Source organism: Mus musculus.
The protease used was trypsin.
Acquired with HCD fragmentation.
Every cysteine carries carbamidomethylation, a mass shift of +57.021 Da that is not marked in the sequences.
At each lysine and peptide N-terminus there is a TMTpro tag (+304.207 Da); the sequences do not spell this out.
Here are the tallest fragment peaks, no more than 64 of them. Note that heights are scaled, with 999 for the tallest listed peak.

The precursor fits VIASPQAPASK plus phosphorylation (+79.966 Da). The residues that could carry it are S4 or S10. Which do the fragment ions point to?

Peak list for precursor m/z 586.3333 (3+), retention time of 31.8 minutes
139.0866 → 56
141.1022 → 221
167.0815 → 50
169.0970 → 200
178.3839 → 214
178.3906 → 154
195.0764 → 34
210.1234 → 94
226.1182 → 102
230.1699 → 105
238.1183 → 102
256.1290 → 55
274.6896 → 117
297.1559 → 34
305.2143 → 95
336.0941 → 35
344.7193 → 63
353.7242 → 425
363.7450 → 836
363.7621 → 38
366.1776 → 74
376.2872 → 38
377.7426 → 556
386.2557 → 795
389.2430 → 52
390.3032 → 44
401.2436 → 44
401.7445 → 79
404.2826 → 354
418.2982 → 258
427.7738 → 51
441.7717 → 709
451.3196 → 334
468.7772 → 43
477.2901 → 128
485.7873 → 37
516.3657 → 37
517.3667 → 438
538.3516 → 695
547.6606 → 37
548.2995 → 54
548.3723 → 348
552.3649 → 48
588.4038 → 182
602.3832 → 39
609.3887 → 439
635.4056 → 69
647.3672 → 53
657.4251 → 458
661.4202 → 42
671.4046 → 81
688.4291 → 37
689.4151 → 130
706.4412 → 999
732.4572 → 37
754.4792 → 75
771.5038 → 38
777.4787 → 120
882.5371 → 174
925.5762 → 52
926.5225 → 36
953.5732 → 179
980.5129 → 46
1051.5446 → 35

site: S4 | peptide: VIAS[Phospho]PQAPASK. For y2 at 538.3516, y3 at 609.3887 and y4 at 706.4412, S4 gives a match and placement on S10 gives none.

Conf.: 99%
Fragment matches: int. AP-CO (141.1022); int. AP (169.0970); int. PQ (226.1182); int. PAS-H2O (238.1183); int. PAS (256.1290); int. PQA (297.1559); tag ion (305.2143); int. AS[Phospho]P (336.0941); y4-H2O^2+ (344.7193); y4^2+ (353.7242); a1 (376.2872); y5^2+ (389.2430); b1 (404.2826); y1 (451.3196); b2 (517.3667); y2 (538.3516); b3 (588.4038); y3 (609.3887); b4-H3PO4 (657.4251); y4-H2O (688.4291); y4-NH3 (689.4151); y4 (706.4412); b5-H3PO4 (754.4792); y5 (777.4787); b6-H3PO4 (882.5371); b7-H3PO4 (953.5732); b6 (980.5129); b7 (1051.5446)